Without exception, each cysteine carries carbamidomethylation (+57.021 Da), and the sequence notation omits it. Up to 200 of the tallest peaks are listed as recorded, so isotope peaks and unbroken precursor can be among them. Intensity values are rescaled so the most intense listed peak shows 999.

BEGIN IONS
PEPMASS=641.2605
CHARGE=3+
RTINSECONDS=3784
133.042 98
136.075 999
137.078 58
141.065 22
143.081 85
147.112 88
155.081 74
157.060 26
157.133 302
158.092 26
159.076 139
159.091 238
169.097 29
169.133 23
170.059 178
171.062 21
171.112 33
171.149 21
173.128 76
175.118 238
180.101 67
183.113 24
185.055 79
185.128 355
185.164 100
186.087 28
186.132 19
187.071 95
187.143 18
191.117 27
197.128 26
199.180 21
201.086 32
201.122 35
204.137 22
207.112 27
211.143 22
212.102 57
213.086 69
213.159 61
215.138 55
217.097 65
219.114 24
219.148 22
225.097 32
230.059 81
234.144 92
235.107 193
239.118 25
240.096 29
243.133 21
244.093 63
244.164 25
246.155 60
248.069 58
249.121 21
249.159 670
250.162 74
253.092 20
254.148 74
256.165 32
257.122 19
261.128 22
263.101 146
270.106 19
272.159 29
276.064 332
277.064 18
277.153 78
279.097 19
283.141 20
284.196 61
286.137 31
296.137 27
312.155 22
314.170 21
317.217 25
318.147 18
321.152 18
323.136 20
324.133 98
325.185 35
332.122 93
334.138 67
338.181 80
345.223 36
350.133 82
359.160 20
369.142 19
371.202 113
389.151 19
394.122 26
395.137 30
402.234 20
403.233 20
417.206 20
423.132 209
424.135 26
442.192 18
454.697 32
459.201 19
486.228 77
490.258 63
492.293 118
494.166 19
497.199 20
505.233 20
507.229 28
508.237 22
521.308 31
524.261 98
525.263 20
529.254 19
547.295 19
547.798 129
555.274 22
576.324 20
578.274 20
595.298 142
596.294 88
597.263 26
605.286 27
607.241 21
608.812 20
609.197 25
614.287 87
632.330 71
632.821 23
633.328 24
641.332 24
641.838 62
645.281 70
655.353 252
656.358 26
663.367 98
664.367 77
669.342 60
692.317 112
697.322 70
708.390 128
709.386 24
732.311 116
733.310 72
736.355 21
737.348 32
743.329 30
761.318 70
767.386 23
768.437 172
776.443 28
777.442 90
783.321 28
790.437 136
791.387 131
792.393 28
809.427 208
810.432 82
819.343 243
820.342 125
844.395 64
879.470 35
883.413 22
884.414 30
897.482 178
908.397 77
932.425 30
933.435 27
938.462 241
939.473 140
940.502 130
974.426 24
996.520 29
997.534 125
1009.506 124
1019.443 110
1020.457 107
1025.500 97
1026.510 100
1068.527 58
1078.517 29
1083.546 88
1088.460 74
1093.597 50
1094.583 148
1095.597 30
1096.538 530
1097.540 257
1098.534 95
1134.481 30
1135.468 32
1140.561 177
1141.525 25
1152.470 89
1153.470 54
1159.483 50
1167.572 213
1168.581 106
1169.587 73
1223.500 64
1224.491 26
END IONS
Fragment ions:
- imm. C(cam), 133.042
- imm. Y, 136.075
- imm. Y isotope, 137.078
- y1, 147.112
- y2, 234.144
- y4-NH3++, 235.107
- a2, 249.159
- a2 isotope, 250.162
- b2, 277.153
- internal-DFA, 334.138
- y3, 371.202
- internal-CDF, 423.132
- internal-CDF isotope, 424.135
- y7++, 454.697
- y4, 486.228
- internal-CDFA, 494.166
- y5-NH3, 597.263
- y5, 614.287
- y6-CH4SO, 697.322
- y6, 761.318
- y7-CH4SO, 844.395
- y7, 908.397
- y9-CH4SO, 1088.460
- y10, 1223.500
Top hit: YICDFADEFM[Oxidation]QDHSK (high, 99%)
Elemental formula: C83H116N20O29S2
Explained intensity: 22%
Cleavages seen: 9 of 14
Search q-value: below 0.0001
Source protein: Phosphoglycerate dehydrogenase (PANT1444_LOCUS9812, A0A7S0ELT1)
Location: 246-260
Stretches of unproven order: Y1-I2, C3-F5, A6-E8
Probably mixed in: LAASFVSDLSDR, 2+, precursor 640.83. Ions: y1 175.118, b2 185.128, b3 256.165, y4 490.258, y5 605.286, y6 692.317, b8 791.387

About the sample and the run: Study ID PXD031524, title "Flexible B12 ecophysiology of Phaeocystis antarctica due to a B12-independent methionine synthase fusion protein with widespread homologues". Source species: Phaeocystis antarctica. Protease: trypsin. The mass spectrometer used for acquisition was Q Exactive.